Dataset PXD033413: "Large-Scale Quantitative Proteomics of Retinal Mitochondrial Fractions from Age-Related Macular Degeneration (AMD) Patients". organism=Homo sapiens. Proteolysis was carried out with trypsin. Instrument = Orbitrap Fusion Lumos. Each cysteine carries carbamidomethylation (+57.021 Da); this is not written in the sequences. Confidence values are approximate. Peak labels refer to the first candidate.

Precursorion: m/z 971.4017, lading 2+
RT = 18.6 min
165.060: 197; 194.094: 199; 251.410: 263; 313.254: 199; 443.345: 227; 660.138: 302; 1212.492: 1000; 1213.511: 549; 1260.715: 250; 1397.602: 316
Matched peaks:
ion	m/z
y10	1212.492
y13 +GGA	1397.602
Candidate: SEAGAEGGAPQNGCQDEHK (low, 60%)